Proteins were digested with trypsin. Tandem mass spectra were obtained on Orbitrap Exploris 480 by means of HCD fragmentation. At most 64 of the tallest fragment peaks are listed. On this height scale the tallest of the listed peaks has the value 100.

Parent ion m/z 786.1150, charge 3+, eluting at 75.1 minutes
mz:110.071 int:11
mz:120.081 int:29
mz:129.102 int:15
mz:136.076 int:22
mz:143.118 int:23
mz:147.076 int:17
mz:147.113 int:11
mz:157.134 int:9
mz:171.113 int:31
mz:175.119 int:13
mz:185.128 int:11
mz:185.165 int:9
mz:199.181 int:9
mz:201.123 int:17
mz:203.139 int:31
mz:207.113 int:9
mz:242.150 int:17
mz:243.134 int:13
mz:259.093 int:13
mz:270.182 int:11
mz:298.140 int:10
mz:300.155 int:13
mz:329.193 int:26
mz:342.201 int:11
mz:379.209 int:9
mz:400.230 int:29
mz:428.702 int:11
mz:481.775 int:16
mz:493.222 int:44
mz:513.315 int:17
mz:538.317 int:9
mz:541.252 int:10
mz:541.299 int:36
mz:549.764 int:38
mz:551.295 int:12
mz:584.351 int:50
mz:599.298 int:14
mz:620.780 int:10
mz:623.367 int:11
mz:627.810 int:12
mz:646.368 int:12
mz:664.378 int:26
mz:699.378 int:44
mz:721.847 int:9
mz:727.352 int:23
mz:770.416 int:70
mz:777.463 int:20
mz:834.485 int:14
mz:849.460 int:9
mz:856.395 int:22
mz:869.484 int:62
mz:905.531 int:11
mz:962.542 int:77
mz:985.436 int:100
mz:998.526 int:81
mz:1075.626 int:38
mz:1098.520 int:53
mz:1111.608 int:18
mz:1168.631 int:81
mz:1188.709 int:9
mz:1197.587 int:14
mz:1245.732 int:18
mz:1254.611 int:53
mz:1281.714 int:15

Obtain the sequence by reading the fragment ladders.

Precursor (3+) at m/z 786.1150: neutral mass 2355.323 Da.

For the y series, read from the C-terminus and start from water plus a proton (19.018):
y1 175.119: +156.101 = R
y3 329.193: +154.074 = perhaps G + P (order unknown)
y4 400.230: +71.037 = A
y5 513.315: +113.085 = L/I
y6 584.351: +71.036 = A
y7 699.378: +115.027 = D
y8 770.416: +71.038 = A
y9 869.484: +99.068 = V
y10 998.526: +129.042 = E
y11 1111.608: +113.082 = L/I
y12 1168.631: +57.023 = G
y13 1281.714: +113.083 = L/I
Delta (MH+ - last y): 1074.62 = a gap (residues unknown)

Stepping through the b ions from the N-terminus, beginning from a proton (1.007):
b2 242.150: +241.143 = perhaps L/I + Q (order unknown)
b3 379.209: +137.059 = H
b5 551.295: +172.086 = perhaps A + T (order unknown)
b6 664.378: +113.083 = L/I
b7 777.463: +113.085 = L/I
b8 834.485: +57.022 = G
b? 962.542: +128.057 = perhaps Q, or A + G (order unknown)
b? 1075.626: +113.084 = L/I
b? 1188.709: +113.083 = L/I
b? 1245.732: +57.023 = G

The steps fix (241.143 Da)H(172.086 Da)LLG(128.057 Da)LLGLEVADALA(154.074 Da)R, where a mass stands for residues that they leave open. L stands for leucine or isoleucine, which have the same mass.

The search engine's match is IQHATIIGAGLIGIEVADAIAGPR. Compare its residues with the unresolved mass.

The gap of 241.143 is IQ, calculated 241.143.
The gap of 172.086 is AT, calculated 172.085.
The gap of 128.057 is AG, calculated 128.059.
The gap of 154.074 is GP, calculated 154.074.
The peptide's calculated mass is 2355.327 Da.

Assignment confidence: confident
Peak assignments: 110.071 Imm-H, 143.118 IG-CO internal, 157.134 AI-CO internal, 171.113 IG internal, 175.119 y(1), 185.128 AI internal, 242.150 b(2), 243.134 IE internal, 300.155 GIE internal, 329.193 y(3), 342.201 IEV internal, 379.209 b(3), 400.230 y(4), 481.775 b(10)^2+, 513.315 y(5), 538.317 b(11)^2+, 551.295 b(5), 584.351 y(6), 623.367 b(13)^2+, 646.368 b(6)-H2O, 664.378 b(6), 699.378 y(7), 770.416 y(8), 777.463 b(7), 834.485 b(8), 869.484 y(9), 962.542 b(10), 998.526 y(10), 1075.626 b(11), 1111.608 y(11), 1168.631 y(12), 1188.709 b(12), 1245.732 b(13), 1281.714 y(13)